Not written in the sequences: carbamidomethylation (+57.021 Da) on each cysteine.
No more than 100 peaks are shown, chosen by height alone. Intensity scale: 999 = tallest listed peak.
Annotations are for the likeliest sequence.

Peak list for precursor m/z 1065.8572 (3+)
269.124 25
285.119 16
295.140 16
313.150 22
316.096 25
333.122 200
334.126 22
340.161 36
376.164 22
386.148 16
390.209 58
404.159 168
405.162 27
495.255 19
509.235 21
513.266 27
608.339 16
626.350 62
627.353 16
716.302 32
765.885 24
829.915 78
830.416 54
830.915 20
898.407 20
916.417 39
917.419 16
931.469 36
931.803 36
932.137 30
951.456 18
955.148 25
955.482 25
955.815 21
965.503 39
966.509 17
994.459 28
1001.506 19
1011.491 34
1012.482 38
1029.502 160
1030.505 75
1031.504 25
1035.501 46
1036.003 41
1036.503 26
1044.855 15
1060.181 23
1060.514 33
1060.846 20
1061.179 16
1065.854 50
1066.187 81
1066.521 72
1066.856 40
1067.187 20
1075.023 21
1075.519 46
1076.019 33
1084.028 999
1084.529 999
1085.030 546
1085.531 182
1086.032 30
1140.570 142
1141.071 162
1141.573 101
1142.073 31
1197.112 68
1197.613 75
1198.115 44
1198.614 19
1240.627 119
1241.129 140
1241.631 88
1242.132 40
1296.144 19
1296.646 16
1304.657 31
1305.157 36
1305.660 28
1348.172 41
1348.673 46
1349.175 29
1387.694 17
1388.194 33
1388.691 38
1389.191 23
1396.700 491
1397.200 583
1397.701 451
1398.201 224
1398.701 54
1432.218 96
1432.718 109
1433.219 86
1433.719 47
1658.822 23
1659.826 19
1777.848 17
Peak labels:
- y3 +QSR, 390.209
- y9, 994.459
- y14++, 765.885
- y15 +Q, 1658.822
- y15++, 829.915
- y17++ +QD, 951.456
- y19++ +PA, 1035.501
- y20++ +P, 1084.028
- y21++ +L, 1140.570
- y22++ +L, 1197.112
- y23++ +S, 1240.627
- y24++ +Q, 1304.657
- y25++ +S, 1348.172
- y26++ +P, 1396.700
- y27++ +A, 1432.218
- y27+++, 955.148
- b3 +M(+15.99)GQ, 333.122
- b4 +A, 404.159
- b7 +PSQ, 716.302
- b9 +SL, 916.417
- b10 +L, 1029.502
- y10-H2O, 1075.519
- y20-H2O++, 1075.023
- y24-NH3++, 1296.144
- y26-H2O++, 1387.694
- y26-NH3++, 1388.194
- b3-CH4SO, 269.124
- b3-NH3, 316.096
- b4-CH4SO, 340.161
- b4-H2O, 386.148
- b9-H2O, 898.407
- b10-CH4SO, 965.503
- b10-H2O, 1011.491
- b10-NH3, 1012.482
- a4, 376.164
- a10, 1001.506
- precursor+++, 1065.854
- PSQ-H2O internal, 295.140
- PSQ internal, 313.150
- PPAQD internal, 509.235
- PSQSL internal, 513.266
- PSQSLL internal, 626.350
- b3 isotope, 334.126
- b4 isotope, 405.162
- PSQSLL internal isotope, 627.353
- y15++ isotope, 830.416
- y15++ 2nd isotope, 830.915
- b9 isotope, 917.419
- y27+++ isotope, 955.482
- y27+++ 2nd isotope, 955.815
- b10-CH4SO isotope, 966.509
- b10 isotope, 1030.505
- b10 2nd isotope, 1031.504
- y19++ isotope, 1036.003
- y19++ 2nd isotope, 1036.503
- precursor+++ isotope, 1066.187
- precursor+++ 2nd isotope, 1066.521
- precursor+++ 3rd isotope, 1066.856
- y20++ isotope, 1084.529
- y20++ 2nd isotope, 1085.030
- y20++ 3rd isotope, 1085.531
- y21++ isotope, 1141.071
- y21++ 2nd isotope, 1141.573
- y21++ 3rd isotope, 1142.073
- y22++ isotope, 1197.613
- y22++ 2nd isotope, 1198.115
- y22++ 3rd isotope, 1198.614
- y23++ isotope, 1241.129
- y23++ 2nd isotope, 1241.631
- y23++ 3rd isotope, 1242.132
- y24-NH3++ isotope, 1296.646
- y24++ isotope, 1305.157
- y24++ 2nd isotope, 1305.660
- y25++ isotope, 1348.673
- y25++ 2nd isotope, 1349.175
- y26-NH3++ isotope, 1388.691
- y26-NH3++ 2nd isotope, 1389.191
- y26++ isotope, 1397.200
- y26++ 2nd isotope, 1397.701
- y26++ 3rd isotope, 1398.201
- y27++ isotope, 1432.718
- y27++ 2nd isotope, 1433.219
- y27++ 3rd isotope, 1433.719
- y15 isotope, 1659.826
Peptide call: M(+15.99)GQAPSQSLLPPAQDQPRSPVPSAFSDQSR
Certainty: high
Mods: oxidation on M1
Elemental formula: C135H215N41O47S
Intensity explained: 95%
Source protein: Serine/arginine repetitive matrix protein 2 (SRRM2, Q9UQ35)
Protein's organism: Homo sapiens
Precursor neutral mass: 3194.550 Da
Residues whose order the peaks leave open: M1-Q3, P12-A13, Q14-D15, P17-V21, P22-D27, Q28-R30

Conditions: Origin (species): Homo sapiens. Experimental condition: strain: HEK293T; material: cells. Protein digestion was performed with trypsin. Fragmentation by HCD.